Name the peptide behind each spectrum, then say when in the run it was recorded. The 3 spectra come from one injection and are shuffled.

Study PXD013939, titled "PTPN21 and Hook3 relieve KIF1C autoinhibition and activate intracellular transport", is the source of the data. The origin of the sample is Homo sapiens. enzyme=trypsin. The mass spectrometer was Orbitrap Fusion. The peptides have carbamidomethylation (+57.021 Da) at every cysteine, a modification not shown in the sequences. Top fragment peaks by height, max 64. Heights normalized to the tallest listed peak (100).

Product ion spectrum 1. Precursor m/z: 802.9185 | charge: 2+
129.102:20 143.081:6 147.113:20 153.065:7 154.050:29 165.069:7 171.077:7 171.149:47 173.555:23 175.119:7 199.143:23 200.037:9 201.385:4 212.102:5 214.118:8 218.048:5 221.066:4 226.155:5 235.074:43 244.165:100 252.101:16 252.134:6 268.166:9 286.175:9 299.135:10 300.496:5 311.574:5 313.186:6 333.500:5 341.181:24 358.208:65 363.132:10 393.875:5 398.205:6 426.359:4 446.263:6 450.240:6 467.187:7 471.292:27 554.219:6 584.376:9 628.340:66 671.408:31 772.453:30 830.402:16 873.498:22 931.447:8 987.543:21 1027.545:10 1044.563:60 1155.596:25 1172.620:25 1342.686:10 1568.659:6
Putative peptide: VVSM[Oxidation]QGNTTSIINPK
Probability correct: 99%
Close rivals: -
What each peak is:
147.11,y1
244.17,y2
358.21,y3
471.29,y4
584.38,y5
671.41,y6
772.45,y7
873.50,y8
987.54,y9
1044.56,y10
1172.62,y11
199.14,b2
286.18,b3
129.10,y1-18
226.16,y2-18
341.18,y3-17
1027.55,y10-17
1155.60,y11-17
1342.69,y13-64
268.17,b3-18
171.15,a2
212.10,internal NP
235.07,internal SM[Oxidation]
363.13,internal SM[Oxidation]Q
tR = 33.0 min

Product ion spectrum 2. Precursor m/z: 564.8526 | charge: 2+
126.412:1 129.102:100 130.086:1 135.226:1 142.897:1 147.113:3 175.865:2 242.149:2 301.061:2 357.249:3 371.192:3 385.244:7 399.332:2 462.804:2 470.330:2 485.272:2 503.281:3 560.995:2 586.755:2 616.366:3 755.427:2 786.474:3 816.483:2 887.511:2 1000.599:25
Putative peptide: KLTGILQEVK
Probability correct: 99%
Close rivals: -
What each peak is:
147.11,y1
503.28,y4
616.37,y5
786.47,y7
887.51,y8
1000.60,y9
129.10,y1-18
130.09,y1-17
485.27,y4-18
371.19,internal LQE
385.24,internal LTGI
tR = 39.9 min

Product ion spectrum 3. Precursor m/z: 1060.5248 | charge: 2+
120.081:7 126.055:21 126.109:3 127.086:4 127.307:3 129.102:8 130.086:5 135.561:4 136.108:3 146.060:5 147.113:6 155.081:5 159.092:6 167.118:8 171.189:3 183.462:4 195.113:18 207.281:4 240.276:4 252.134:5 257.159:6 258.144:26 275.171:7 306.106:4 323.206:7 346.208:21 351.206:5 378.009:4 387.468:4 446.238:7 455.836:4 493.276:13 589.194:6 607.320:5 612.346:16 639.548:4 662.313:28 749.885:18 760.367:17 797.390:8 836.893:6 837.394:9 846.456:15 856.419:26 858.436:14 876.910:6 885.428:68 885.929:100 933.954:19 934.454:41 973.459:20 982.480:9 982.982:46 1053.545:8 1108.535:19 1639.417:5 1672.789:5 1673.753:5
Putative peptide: GVPPPPGPPSEPVDW[Trp->Kynurenin]NFAQK
Probability correct: 90%
Close rivals: -
What each peak is:
147.11,y1
275.17,y2
346.21,y3
493.28,y4
607.32,y5
797.39,y6
1108.54,y9
1672.79,y15
836.89,y15(2+)
885.43,y16(2+)
933.95,y17(2+)
982.48,y18(2+)
351.21,b4
130.09,y1-17
257.16,y2-18
258.14,y2-17
876.91,y16-17(2+)
129.10,a2
323.21,a4
252.13,internal PPG
446.24,internal PPPPG
120.08,immonium F
159.09,immonium W
837.39,y15(2+) 13C
885.93,y16(2+) 13C
934.45,y17(2+) 13C
tR = 38.6 min